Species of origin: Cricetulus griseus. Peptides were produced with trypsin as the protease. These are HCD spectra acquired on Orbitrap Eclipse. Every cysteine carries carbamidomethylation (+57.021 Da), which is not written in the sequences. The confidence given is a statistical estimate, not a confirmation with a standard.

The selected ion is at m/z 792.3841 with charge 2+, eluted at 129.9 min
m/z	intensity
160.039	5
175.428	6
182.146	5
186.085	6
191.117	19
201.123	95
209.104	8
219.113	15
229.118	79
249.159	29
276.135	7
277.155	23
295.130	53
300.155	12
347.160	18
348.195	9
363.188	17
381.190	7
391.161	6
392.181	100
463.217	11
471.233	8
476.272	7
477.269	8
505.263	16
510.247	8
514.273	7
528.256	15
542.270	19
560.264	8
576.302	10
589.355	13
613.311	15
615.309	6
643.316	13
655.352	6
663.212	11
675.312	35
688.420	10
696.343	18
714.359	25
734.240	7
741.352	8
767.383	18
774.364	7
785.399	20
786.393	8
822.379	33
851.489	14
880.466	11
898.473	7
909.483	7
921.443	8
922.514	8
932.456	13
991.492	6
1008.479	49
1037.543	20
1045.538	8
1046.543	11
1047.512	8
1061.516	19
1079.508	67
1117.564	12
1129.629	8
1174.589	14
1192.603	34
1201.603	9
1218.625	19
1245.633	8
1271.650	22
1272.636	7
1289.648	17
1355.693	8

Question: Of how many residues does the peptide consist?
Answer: Residues: 14.

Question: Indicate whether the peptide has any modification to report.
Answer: No, there is none to report.

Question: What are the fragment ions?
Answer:
* 191.117 = internal AF-CO
* 201.123 = a_2
* 209.104 = internal HA
* 219.113 = internal AF
* 229.118 = b_2
* 249.159 = internal LY-CO
* 277.155 = internal LY
* 295.130 = y_2
* 381.190 = internal HATA
* 392.181 = b_3
* 471.233 = internal SVFH
* 477.269 = a_4
* 505.263 = b_4
* 576.302 = b_5
* 675.312 = y_6
* 822.379 = y_7
* 909.483 = b_8
* 921.443 = y_8
* 1008.479 = y_9
* 1046.543 = b_9
* 1061.516 = y_10-H2O
* 1079.508 = y_10
* 1117.564 = b_10
* 1174.589 = y_11-H2O
* 1192.603 = y_11
* 1218.625 = b_11
* 1271.650 = b_12-H2O
* 1289.648 = b_12

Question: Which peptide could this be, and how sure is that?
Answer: DLYLASVFHATAFE
Confidence: 99%

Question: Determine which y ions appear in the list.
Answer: y2, y6, y7, y8, y9, y10 and y11.